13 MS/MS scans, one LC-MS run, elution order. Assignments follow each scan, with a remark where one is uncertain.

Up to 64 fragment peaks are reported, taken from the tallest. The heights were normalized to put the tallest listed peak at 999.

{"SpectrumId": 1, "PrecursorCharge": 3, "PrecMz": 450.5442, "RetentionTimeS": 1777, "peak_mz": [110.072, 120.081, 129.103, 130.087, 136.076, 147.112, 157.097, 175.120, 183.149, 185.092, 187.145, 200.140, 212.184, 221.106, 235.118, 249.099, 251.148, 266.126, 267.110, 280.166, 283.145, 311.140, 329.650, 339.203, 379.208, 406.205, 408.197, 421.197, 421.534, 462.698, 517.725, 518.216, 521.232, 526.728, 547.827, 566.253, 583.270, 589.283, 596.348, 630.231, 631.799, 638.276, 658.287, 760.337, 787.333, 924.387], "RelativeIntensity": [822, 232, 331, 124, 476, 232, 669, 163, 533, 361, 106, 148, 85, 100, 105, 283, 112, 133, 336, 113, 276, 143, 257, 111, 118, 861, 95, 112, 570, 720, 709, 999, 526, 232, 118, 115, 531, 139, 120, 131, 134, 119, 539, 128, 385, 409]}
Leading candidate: SPIQHEHDSGSR
Posterior probability: 99%
Identified fragments:
mz,ion
110.072,Imm-H
157.097,a2+
175.120,y1+
185.092,b2+
249.099,int(HE-H2O)
266.126,int(QH)
267.110,int(HE)
280.166,b3-H2O+
329.650,y6++
339.203,int(PIQ)
379.208,int(IQH)
406.205,y4+
421.534,y11+++
462.698,y8++
517.725,y9-H2O++
518.216,y9-NH3++
521.232,y5+
526.728,y9++
583.270,y10++
631.799,y11++
658.287,y6+
787.333,y7+
924.387,y8+

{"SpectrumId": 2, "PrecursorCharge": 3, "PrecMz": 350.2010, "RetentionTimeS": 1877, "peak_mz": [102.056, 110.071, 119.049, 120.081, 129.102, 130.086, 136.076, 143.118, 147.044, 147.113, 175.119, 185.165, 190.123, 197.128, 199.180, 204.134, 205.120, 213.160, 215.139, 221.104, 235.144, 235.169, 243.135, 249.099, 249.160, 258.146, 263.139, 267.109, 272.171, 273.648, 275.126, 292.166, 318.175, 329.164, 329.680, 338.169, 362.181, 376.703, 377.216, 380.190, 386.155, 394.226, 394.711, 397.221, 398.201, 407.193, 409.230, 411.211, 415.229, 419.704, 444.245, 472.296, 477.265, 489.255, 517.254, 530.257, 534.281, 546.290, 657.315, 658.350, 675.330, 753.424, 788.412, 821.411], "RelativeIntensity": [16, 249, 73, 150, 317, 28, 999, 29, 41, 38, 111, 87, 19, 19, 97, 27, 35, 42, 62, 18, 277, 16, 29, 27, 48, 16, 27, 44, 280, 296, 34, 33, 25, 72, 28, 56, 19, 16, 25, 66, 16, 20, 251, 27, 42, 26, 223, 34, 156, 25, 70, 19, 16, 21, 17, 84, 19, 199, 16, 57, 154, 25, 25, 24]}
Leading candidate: IIYKDPNGK at M+1
Posterior probability: 99%
Identified fragments:
mz,ion
129.102,y1-H2O+
130.086,y1-NH3+
136.076,Imm-Y
147.113,y1+
199.180,a2+
204.134,y2+
318.175,y3+
329.680,y6++
397.221,y4-H2O+
398.201,y4-NH3+
407.193,int(YKD)
411.211,y7++
415.229,y4+
530.257,y5+
658.350,y6+
821.411,y7+

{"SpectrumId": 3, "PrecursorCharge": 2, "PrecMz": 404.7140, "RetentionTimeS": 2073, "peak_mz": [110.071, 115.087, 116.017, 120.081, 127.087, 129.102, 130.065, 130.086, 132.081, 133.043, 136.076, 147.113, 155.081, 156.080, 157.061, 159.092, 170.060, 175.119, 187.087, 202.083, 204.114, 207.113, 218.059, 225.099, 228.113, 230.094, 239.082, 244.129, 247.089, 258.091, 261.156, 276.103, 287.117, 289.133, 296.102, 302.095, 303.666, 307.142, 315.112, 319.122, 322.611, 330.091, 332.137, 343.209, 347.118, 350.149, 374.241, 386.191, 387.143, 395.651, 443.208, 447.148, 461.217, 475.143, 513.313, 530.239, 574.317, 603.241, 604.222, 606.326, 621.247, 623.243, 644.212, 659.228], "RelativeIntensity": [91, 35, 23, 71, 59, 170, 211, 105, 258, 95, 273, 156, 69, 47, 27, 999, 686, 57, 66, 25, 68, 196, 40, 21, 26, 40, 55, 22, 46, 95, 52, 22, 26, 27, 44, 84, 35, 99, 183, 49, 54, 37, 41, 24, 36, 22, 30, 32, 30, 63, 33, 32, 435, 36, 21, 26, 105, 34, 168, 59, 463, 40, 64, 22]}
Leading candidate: AYAELNK
Posterior probability: 50%
Identified fragments:
mz,ion
129.102,y1-H2O+
130.086,y1-NH3+
136.076,Imm-Y
147.113,y1+
207.113,a2+
244.129,y2-NH3+
261.156,y2+
374.241,y3+
574.317,y5+

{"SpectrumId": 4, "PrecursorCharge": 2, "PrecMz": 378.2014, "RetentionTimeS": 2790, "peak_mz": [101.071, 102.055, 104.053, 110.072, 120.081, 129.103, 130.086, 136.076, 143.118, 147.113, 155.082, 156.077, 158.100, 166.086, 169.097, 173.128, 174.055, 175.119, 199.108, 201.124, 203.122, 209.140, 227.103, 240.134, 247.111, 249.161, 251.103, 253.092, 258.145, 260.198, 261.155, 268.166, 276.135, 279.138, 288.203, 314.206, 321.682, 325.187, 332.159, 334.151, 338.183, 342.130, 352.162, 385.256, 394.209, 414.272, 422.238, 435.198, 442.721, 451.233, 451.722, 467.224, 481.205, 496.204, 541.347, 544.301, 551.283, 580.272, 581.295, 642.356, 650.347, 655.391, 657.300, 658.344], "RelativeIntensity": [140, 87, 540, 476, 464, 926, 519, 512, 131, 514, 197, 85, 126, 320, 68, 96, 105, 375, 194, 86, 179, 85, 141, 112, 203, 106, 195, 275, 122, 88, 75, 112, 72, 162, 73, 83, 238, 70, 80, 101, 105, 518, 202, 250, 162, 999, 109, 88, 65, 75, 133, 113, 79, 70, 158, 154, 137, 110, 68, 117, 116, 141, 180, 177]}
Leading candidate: PEDPGLK
Posterior probability: 95%
Identified fragments:
mz,ion
102.055,Imm-E
129.103,y1-H2O+
130.086,y1-NH3+
147.113,y1+
199.108,a2+
227.103,b2+
260.198,y2+
268.166,int(PGL)
342.130,b3+
414.272,y4+
496.204,b5+
658.344,y6+

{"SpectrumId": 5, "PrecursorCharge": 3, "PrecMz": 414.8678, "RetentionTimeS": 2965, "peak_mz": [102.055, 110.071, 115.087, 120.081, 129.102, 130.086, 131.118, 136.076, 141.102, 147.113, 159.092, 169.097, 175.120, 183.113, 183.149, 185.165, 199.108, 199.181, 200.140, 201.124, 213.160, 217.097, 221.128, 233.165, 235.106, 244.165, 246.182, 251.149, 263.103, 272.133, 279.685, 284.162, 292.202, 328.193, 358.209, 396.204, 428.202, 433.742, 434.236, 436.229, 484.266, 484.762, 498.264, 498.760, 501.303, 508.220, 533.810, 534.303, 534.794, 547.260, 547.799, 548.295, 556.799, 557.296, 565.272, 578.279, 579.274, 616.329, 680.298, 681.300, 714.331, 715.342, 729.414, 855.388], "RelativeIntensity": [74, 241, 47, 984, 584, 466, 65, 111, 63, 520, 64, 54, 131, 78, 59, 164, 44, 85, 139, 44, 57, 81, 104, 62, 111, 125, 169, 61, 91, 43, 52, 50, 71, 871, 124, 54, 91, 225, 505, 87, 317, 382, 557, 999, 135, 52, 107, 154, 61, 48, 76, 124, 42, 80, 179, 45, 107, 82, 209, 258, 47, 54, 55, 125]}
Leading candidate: IIC(+57.02)PQC(+57.02)HWK at M+1
Posterior probability: 65%
Could also be: SGFNPNQGFFK 10%
The fragments do not clearly separate these candidates.
Identified fragments, taking the likeliest candidate:
mz,ion
110.071,Imm-H
129.102,y1-H2O+
130.086,y1-NH3+
147.113,y1+
159.092,Imm-W
199.181,a2+
428.202,y6++
484.266,b4+
508.220,y7++
855.388,y6+

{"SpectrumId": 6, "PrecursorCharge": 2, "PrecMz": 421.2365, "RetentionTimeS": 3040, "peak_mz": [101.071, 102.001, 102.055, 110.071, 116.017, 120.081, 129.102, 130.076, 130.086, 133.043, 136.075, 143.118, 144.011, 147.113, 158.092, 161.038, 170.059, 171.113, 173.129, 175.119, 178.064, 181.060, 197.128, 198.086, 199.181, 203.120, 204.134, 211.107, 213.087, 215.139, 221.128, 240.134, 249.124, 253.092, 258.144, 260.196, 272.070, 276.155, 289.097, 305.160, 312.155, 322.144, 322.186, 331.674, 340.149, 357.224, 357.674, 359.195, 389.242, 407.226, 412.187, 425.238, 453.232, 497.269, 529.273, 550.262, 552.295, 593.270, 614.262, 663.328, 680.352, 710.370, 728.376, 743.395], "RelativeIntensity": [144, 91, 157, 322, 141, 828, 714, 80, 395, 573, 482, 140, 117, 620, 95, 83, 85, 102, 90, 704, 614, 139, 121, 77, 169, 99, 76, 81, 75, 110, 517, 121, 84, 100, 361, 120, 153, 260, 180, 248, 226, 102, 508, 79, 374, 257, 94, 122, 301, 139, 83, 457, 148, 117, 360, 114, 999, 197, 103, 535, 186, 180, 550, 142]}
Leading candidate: LD(-18.01)ELEIK
Posterior probability: 80%
Could also be: LDE(-18.01)LEIK 10%
The site of the modification is ambiguous.
Identified fragments, taking the likeliest candidate:
mz,ion
102.055,Imm-E
129.102,y1-H2O+
130.086,y1-NH3+
147.113,y1+
211.107,b2+
260.196,y2+
312.155,a3+
322.144,b3-H2O+
340.149,b3+
389.242,y3+
425.238,a4+
453.232,b4+
710.370,y6-H2O+
728.376,y6+

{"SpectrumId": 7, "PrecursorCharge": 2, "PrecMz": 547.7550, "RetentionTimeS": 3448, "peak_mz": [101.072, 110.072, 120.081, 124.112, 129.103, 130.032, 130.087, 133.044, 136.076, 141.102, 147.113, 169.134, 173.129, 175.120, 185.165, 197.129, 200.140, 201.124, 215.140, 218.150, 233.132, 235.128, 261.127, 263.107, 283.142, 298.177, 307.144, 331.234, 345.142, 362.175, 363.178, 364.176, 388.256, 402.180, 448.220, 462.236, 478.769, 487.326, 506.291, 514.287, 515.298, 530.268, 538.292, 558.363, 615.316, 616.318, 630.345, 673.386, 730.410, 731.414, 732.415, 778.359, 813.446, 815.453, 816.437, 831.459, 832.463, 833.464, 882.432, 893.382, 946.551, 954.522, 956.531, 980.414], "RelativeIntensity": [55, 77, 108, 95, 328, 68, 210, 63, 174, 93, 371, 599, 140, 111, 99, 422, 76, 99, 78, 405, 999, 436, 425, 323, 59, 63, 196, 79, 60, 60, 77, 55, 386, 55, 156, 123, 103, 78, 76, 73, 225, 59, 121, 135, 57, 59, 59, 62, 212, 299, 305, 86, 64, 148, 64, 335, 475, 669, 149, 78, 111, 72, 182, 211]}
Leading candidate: ISDC(+57.02)GVWEK at M+1
Posterior probability: 80%
Identified fragments:
mz,ion
129.103,y1-H2O+
130.087,y1-NH3+
133.044,Imm-C(cam)
147.113,y1+
173.129,a2+
201.124,b2+
462.236,y3+
778.359,y6+
893.382,y7+
980.414,y8+

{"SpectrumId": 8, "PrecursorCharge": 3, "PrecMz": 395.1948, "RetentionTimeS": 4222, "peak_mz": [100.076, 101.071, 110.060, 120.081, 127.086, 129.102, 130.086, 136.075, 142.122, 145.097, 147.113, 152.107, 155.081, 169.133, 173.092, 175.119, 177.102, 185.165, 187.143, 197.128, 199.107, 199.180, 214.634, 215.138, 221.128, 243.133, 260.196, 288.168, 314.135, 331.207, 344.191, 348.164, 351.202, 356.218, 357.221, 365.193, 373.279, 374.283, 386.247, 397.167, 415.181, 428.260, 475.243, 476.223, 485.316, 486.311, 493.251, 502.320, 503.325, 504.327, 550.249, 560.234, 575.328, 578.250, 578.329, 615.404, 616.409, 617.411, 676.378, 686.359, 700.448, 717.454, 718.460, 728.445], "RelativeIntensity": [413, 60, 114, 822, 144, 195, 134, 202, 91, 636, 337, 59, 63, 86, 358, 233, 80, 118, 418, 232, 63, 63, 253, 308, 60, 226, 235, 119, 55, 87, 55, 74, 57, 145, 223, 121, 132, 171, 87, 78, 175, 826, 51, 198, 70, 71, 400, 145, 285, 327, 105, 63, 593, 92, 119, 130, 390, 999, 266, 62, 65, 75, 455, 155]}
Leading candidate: TPSEYIQW(+3.99)R
Posterior probability: 40%
Identified fragments:
mz,ion
101.071,Imm-Q
136.075,Imm-Y
175.119,y1+
199.107,b2+
348.164,y2-NH3+
365.193,y2+
397.167,b4-H2O+
415.181,b4+
475.243,y3-H2O+
476.223,y3-NH3+
493.251,y3+
550.249,a5+
560.234,b5-H2O+
578.250,b5+

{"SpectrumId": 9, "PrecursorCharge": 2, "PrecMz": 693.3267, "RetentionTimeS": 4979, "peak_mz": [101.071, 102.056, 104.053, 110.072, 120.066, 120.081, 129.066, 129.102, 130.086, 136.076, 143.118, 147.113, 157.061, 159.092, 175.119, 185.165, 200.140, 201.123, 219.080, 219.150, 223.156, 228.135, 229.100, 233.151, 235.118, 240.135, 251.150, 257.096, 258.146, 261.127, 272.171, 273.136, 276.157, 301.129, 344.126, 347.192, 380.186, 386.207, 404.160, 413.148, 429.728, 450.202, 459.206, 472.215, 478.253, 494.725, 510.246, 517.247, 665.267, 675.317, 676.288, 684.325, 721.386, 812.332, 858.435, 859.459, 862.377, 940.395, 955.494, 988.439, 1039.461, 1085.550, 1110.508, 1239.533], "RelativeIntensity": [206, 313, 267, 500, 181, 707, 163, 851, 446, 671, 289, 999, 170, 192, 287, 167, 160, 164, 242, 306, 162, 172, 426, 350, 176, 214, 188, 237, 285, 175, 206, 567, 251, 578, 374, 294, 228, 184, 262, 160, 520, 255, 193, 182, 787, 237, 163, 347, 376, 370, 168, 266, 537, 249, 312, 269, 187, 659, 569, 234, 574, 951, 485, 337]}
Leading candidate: C(+39.99)ISSPHFQVAEK
Posterior probability: 75%
Identified fragments:
mz,ion
101.071,Imm-Q
102.056,Imm-E
110.072,Imm-H
120.081,Imm-F
129.102,y1-H2O+
130.086,y1-NH3+
147.113,y1+
200.140,int(QV-CO)
201.123,int(IS)
228.135,int(QV)
229.100,a2+
235.118,int(PH)
257.096,b2+
258.146,y2-H2O+
276.157,y2+
344.126,b3+
347.192,y3+
413.148,b4-H2O+
429.728,y7++
478.253,y8++
510.246,int(PHFQ)
665.267,b6+
684.325,prec-H2O++
721.386,y6+
812.332,b7+
858.435,y7+
940.395,b8+
955.494,y8+
1039.461,b9+
1110.508,b10+
1239.533,b11+

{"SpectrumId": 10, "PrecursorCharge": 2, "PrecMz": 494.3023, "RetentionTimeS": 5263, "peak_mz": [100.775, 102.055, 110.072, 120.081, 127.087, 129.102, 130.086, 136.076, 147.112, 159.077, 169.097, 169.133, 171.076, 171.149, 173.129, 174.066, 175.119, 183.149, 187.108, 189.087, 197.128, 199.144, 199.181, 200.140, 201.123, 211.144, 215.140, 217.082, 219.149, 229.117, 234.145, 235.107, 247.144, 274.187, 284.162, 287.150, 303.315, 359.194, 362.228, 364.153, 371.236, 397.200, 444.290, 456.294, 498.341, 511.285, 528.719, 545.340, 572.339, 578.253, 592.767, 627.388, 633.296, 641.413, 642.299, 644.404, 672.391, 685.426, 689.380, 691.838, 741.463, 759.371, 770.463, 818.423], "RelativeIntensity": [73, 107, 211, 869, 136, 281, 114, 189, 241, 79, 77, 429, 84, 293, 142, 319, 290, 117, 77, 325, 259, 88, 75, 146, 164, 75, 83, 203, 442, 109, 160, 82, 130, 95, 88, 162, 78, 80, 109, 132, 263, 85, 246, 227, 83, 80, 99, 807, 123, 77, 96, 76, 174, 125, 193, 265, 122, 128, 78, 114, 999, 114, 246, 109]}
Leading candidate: VFPVTGLVR
Posterior probability: 99%
Identified fragments:
mz,ion
120.081,Imm-F
175.119,y1+
219.149,a2+
247.144,b2+
274.187,y2+
362.228,y7-H2O++
371.236,y7++
444.290,y4+
545.340,y5+
627.388,y6-NH3+
644.404,y6+
741.463,y7+

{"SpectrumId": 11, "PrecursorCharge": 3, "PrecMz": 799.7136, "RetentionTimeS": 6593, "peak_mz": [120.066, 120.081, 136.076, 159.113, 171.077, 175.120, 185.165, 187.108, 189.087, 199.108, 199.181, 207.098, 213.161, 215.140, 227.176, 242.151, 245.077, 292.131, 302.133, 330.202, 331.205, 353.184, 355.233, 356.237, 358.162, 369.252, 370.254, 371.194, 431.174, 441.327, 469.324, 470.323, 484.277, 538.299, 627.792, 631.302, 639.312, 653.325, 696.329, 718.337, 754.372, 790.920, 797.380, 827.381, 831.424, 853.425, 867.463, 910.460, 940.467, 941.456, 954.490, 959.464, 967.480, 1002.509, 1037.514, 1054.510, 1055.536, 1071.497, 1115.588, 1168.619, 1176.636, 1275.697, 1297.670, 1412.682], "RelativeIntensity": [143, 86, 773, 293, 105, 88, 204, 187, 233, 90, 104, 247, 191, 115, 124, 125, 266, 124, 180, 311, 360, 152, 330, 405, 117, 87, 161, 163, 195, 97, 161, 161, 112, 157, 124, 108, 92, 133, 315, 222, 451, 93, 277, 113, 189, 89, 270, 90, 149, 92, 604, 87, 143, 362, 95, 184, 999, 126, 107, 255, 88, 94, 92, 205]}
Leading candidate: PGILESDDLMNSASGLTGGYGQSK
Posterior probability: 90%
Identified fragments:
mz,ion
136.076,Imm-Y
639.312,y6+
696.329,y7+
797.380,y8+
827.381,b8+
910.460,y9+
940.467,b9+
967.480,y10+
1054.510,y11+
1071.497,b10+

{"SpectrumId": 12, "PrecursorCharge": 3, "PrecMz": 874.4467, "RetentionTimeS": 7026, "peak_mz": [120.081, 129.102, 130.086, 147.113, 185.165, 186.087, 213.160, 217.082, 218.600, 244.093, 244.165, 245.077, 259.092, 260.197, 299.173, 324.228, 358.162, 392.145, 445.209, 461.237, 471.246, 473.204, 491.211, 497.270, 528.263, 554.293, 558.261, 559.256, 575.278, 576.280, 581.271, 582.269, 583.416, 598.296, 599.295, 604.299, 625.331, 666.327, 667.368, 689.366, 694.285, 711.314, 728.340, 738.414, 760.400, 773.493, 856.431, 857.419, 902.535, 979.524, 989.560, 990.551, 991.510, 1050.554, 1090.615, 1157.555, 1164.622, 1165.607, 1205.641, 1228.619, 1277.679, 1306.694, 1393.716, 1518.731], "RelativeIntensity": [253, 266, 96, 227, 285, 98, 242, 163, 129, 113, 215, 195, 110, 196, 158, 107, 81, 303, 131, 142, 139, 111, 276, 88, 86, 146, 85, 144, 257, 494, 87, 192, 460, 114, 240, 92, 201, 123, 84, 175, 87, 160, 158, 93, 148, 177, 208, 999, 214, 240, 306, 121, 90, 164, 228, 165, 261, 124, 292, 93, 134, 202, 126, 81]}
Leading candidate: EDFVIKPEAAGASTDTSEW(+3.99)PLLLK
Posterior probability: 90%
Identified fragments:
mz,ion
120.081,Imm-F
129.102,y1-H2O+
130.086,y1-NH3+
147.113,y1+
217.082,a2+
245.077,b2+
260.197,y2+
324.228,int(PLL)
392.145,b3+
473.204,b4-H2O+
491.211,b4+
583.416,y5+
604.299,b5+
773.493,y6+
902.535,y7+
989.560,y8+
1090.615,y9+
1205.641,y10+
1228.619,b12+
1306.694,y11+
1393.716,y12+

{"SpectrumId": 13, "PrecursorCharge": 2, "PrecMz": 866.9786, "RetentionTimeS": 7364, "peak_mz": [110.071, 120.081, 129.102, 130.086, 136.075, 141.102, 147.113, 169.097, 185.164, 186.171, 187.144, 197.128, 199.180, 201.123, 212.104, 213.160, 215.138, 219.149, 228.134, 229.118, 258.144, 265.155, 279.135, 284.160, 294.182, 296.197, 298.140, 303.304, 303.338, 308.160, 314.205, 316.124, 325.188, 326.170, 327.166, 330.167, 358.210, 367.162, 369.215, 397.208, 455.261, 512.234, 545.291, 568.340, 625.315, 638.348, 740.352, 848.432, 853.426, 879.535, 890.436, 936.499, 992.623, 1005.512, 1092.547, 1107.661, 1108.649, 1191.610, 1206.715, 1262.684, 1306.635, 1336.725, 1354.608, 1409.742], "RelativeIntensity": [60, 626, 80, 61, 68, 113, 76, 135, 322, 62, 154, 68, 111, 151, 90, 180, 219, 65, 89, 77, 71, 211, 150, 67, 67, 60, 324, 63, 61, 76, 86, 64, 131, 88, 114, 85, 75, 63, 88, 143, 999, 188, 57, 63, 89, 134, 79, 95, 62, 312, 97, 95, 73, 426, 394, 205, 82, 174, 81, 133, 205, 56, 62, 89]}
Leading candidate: DLPAEVDIPTLLPPNK at M+1
Posterior probability: 99%
Identified fragments:
mz,ion
129.102,y1-H2O+
130.086,y1-NH3+
147.113,y1+
201.123,a2+
229.118,b2+
298.140,int(PAE)
308.160,b3-H2O+
326.170,b3+
358.210,y3+
369.215,a4+
397.208,b4+
455.261,y4+
512.234,int(PAEVD)
568.340,y5+
625.315,b6+
740.352,b7+
853.426,b8+
879.535,y8+
992.623,y9+
1107.661,y10+
1206.715,y11+

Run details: Digest: trypsin. Precursors were fragmented using HCD.